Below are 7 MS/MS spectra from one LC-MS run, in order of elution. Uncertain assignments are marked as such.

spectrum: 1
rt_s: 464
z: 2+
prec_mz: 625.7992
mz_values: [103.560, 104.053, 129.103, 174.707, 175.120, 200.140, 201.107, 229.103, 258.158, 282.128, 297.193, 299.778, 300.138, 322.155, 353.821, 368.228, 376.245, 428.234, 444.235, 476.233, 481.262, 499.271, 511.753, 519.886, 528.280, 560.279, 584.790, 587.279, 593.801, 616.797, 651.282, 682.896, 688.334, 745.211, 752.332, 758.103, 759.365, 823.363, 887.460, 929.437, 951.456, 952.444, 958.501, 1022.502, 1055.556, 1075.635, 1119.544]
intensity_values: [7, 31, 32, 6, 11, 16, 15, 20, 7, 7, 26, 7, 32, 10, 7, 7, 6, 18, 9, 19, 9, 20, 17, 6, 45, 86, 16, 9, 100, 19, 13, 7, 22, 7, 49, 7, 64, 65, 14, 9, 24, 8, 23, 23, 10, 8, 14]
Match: MPAKASAE[Methyl]EM[Oxidation]R, 0.40; else MPAKASAEE[Methyl]M[Oxidation]R, 0.40; else none of these, 0.20
The doubt is over which residue is modified.
Interpreted peaks for the leading candidate:
* 593.801 = parent-CH4SO++
* 560.279 = y10++
* 823.363 = y7
* 759.365 = y7-CH4SO
* 752.332 = y6
* 528.280 = y10-CH4SO++
* 300.138 = b3
* 104.053 = immonium M
* 297.193 = int. PAK
* 951.456 = y8
* 1022.502 = y9
* 958.501 = y9-CH4SO
* 499.271 = b5
* 229.103 = b2
* 476.233 = y8++
* 616.797 = parent-H2O++
* 428.234 = b4
* 511.753 = y9++
* 200.140 = int. AK
* 201.107 = a2
* 1119.544 = y10
* 887.460 = y8-CH4SO
* 175.120 = y1
* 322.155 = y2
* 1055.556 = y10-CH4SO
* 444.235 = y8-CH4SO++
* 481.262 = b5-H2O
* 929.437 = b9
* 282.128 = b3-H2O
* 368.228 = int. PAKA
* 258.158 = y2-CH4SO

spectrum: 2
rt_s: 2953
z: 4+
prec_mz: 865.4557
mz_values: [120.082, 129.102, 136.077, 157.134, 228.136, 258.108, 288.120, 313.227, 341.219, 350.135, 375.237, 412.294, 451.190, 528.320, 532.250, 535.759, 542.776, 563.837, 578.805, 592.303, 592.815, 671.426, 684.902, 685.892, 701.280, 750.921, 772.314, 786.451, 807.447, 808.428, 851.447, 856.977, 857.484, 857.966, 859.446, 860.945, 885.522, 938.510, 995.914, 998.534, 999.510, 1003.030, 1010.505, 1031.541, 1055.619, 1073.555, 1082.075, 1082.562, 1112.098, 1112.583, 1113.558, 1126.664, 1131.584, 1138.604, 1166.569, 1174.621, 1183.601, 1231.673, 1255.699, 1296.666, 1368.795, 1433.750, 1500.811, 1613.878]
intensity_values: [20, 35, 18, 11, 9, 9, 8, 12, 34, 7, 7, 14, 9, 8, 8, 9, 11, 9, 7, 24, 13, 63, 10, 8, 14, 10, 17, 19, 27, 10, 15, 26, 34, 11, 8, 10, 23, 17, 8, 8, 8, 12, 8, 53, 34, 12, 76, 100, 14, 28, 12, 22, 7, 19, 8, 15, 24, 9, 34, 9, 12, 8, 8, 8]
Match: VKALPD[Dehydrated]GMGFNALTGEYVNMIEAGIVDPAKVTR, 0.80; else none of these, 0.20
Interpreted peaks:
* 1082.075 = y20++
* 671.426 = y6
* 1031.541 = y19++
* 341.219 = int. AGIV
* 1055.619 = y10
* 1255.699 = y12
* 857.484 = y16++ iso1
* 807.447 = y15++
* 856.977 = y16++
* 592.303 = b12++
* 1183.601 = b12
* 885.522 = y8
* 1126.664 = y11
* 120.082 = immonium F
* 786.451 = y7
* 1138.604 = y21++
* 136.077 = immonium Y
* 938.510 = y17++
* 851.447 = b9
* 412.294 = b4
* 1073.555 = y20-NH3++
* 1368.795 = y13
* 1003.030 = y18++
* 313.227 = int. KAL
* 684.902 = y13++
* 860.945 = parent-H2O++++
* 258.108 = int. EAG
* 563.837 = y11++
* 1166.569 = b12-NH3
* 528.320 = y10++
* 288.120 = int. TGE
* 1613.878 = y15
* 350.135 = int. GEY
* 375.237 = y3

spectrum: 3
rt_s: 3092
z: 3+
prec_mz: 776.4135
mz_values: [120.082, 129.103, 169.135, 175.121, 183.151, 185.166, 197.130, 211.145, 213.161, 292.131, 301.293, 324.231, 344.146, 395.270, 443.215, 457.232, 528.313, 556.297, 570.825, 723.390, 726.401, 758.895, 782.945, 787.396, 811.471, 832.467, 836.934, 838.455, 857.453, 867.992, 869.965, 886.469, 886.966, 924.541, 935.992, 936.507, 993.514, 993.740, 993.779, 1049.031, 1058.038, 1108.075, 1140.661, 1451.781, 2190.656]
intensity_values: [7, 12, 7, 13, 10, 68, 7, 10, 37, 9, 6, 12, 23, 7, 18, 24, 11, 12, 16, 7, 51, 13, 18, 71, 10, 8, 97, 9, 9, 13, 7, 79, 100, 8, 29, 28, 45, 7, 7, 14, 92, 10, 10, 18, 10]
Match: LVEDVVVGAMTAESALSYFR[Methyl]R, 0.25; else LVEDVVVGAMTAE[Methyl]SALSYFRR, 0.10; else none of these, 0.65
The doubt is over which residue is modified.
Interpreted peaks for the leading candidate:
* 886.966 = y16++ iso1
* 836.934 = y15++
* 1058.038 = y19++
* 886.469 = y16++
* 787.396 = y14++
* 185.166 = a2
* 993.514 = y18++
* 213.161 = b2
* 935.992 = y17++
* 457.232 = b4
* 344.146 = int. VED
* 443.215 = int. VEDV
* 1049.031 = y19-H2O++
* 758.895 = y13++
* 175.121 = y1
* 556.297 = b5
* 811.471 = b8
* 838.455 = y6-NH3
* 120.082 = immonium F

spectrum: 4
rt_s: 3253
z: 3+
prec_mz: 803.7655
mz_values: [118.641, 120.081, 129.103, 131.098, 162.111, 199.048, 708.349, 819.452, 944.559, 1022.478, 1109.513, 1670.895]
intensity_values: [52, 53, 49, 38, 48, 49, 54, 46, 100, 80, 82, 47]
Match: unidentified

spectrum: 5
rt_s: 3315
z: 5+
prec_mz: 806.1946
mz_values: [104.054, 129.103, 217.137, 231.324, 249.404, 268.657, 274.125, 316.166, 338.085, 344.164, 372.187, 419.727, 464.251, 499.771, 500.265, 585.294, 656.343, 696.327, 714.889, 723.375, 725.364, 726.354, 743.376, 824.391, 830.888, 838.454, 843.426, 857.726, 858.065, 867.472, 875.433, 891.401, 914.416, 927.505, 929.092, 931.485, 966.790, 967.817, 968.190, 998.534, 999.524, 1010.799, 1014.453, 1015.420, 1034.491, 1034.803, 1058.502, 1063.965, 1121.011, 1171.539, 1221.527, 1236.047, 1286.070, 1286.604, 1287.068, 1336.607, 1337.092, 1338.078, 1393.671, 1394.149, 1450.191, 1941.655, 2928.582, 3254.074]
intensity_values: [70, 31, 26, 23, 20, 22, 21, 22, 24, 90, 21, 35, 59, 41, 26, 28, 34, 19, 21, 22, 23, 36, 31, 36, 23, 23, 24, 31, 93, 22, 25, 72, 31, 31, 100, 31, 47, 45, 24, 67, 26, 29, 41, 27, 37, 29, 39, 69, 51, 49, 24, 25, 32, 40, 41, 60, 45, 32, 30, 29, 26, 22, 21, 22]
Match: SALQNAASIAAMILTTETLVAEKPEKEKDTGMGGGMPPM, carrying a potassium ion in place of a proton (+37.956 Da) at an undetermined site, 0.40; else none of these, 0.60
Interpreted peaks:
* 929.092 = y26+++
* 344.164 = y3
* 891.401 = y25+++
* 104.054 = immonium M
* 1063.965 = y20++
* 998.534 = b11
* 1336.607 = y25++
* 966.790 = y27+++
* 1014.453 = y19++
* 726.354 = b8-NH3
* 656.343 = b7
* 1286.070 = y24++
* 743.376 = b8
* 857.726 = y24+++
* 927.505 = b10
* 585.294 = b6
* 725.364 = b8-H2O
* 838.454 = b9-H2O
* 274.125 = int. AAM

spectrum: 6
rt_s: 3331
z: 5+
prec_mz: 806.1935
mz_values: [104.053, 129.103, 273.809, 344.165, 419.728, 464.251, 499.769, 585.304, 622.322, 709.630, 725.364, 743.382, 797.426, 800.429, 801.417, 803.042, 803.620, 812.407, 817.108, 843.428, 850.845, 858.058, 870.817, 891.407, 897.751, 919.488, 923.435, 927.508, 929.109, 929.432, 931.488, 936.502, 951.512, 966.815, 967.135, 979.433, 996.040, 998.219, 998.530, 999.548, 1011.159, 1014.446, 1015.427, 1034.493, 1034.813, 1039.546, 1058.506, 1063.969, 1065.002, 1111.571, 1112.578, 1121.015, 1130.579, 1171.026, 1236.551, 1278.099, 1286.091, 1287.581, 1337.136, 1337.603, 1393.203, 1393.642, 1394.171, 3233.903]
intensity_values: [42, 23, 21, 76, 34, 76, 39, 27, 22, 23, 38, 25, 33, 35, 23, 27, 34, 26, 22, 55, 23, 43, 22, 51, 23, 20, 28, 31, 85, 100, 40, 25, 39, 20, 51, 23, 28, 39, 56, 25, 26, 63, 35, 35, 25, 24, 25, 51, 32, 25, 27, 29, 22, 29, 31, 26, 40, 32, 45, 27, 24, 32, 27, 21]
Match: SALQNAASIAAMILTTETLVAEKPEKEKDTGMGGGMPPM, carrying a calcium ion in place of two protons (+37.947 Da) at an undetermined site, 0.40; else none of these, 0.60
Interpreted peaks:
* 929.109 = y26+++
* 344.165 = y3
* 1014.446 = y19++
* 998.530 = b11
* 891.407 = y25+++
* 1063.969 = y20++
* 104.053 = immonium M
* 1286.091 = y24++
* 725.364 = b8-H2O
* 927.508 = b10
* 1171.026 = y22++
* 585.304 = b6
* 1112.578 = b12-H2O iso1
* 743.382 = b8
* 1111.571 = b12-H2O
* 966.815 = y27+++

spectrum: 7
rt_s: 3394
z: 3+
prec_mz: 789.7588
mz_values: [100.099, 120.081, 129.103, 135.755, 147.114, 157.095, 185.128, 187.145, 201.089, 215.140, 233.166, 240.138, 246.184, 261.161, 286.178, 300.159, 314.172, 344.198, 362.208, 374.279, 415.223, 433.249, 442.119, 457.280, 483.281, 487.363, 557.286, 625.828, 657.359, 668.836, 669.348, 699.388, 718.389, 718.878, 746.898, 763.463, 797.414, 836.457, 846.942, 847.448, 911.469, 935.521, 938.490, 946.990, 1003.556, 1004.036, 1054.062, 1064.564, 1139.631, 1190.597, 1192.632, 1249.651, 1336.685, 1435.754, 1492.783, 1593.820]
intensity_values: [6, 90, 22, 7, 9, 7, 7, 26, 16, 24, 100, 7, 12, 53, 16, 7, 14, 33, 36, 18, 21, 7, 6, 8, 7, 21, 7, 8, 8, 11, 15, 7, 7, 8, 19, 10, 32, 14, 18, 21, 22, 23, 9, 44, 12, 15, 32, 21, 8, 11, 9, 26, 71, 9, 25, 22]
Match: FLTLAEVTGVSGQEGDFEVK[Methyl]VK, 0.35; else FLTLAEVTGVSGQEGDFE[Methyl]VKVK, 0.35; else FLTLAEVTGVSGQEGD[Methyl]FEVKVK, 0.10; else none of these, 0.20
The doubt is over which residue is modified.
Interpreted peaks for the leading candidate:
* 233.166 = a2
* 120.081 = immonium F
* 1336.685 = y12
* 261.161 = b2
* 946.990 = y18++
* 362.208 = b3
* 344.198 = b3-H2O
* 1054.062 = y20++
* 797.414 = y15++
* 187.145 = int. LT-CO
* 1249.651 = y11
* 1492.783 = y14
* 215.140 = int. LT
* 935.521 = y8
* 1593.820 = y15
* 129.103 = y1-H2O
* 911.469 = y17++
* 415.223 = int. TLAE
* 847.448 = y16++ iso1
* 487.363 = y4
* 1064.564 = y9
* 746.898 = y14++
* 846.942 = y16++
* 201.089 = int. AE
* 286.178 = int. TLA
* 314.172 = int. LAE
* 246.184 = y2
* 668.836 = y12++
* 763.463 = y6
* 147.114 = y1
* 1435.754 = y13
* 1192.632 = y10
* 938.490 = y18-NH3++
* 657.359 = b6-H2O
* 457.280 = b4-H2O
* 185.128 = int. LA
* 300.159 = int. AEV
* 718.389 = y13++

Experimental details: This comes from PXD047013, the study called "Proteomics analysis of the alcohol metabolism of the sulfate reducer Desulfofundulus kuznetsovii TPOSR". Species sampled: Desulfofundulus sp. TPOSR. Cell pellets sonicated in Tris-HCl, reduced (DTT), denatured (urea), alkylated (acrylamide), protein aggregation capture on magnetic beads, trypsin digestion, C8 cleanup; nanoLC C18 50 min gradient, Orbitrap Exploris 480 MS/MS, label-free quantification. Experimental condition: strain: TPOSR (DSM 110707); genome: GCF_011393055.1; material: cells; treatment: lactate (20 mM) as electron donor; time: mid-exponential phase. The enzyme used for digestion was trypsin. The spectra come from Orbitrap Exploris 480, and fragmentation was by HCD.